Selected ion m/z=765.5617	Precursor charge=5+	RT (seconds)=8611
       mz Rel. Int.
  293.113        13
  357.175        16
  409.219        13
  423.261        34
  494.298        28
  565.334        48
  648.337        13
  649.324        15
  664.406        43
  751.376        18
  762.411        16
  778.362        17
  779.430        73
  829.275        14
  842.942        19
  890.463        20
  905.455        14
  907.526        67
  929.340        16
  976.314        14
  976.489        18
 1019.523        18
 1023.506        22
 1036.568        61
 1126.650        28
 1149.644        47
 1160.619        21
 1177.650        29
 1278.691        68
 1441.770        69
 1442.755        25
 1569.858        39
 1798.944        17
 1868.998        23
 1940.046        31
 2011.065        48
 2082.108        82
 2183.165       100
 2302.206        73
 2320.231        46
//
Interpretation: NADM(ox)HEDM(ox)QETAVHTAAAALDKYEIEKDVAAYIK
How sure: 99%
Modifications: oxidation on M4 and oxidation on M8
Monoisotopic mass: 3822.7717 Da
Share of listed intensity explained: 82%
Bonds covered: 21 of 33
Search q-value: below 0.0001
Species: Schistosoma mansoni
Precursor neutral mass: 3822.772 Da
Order not fixed by the main ion series: N1-H5, E6-D7, Q9-V13, A19-L20, Y32-K34
Identified fragments: y3 at 423.26; y4 at 494.30; y5 at 565.33; y6 at 664.41; y7 at 779.43; y8 at 907.53; y9 at 1036.57; y10 at 1149.64; y11 at 1278.69; y12 at 1441.77; y13 at 1569.86; y14(2+) at 842.94; y16 at 1869.00; y17 at 1940.05; y18 at 2011.07; y19 at 2082.11; y20 at 2183.17; y21 at 2320.23; y21(2+) at 1160.62; b5(2+) at 293.11; b7 at 829.28; b8 at 976.31; y7-NH3 at 762.41; y9-NH3 at 1019.52; y21-H2O at 2302.21; int(DVAA) at 357.18; int(TAVH) at 409.22

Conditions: The sample derives from Schistosoma mansoni. Sample details: material: male head; time: adult, 45 days after mouse infection; sex: male. For digestion, trypsin was used.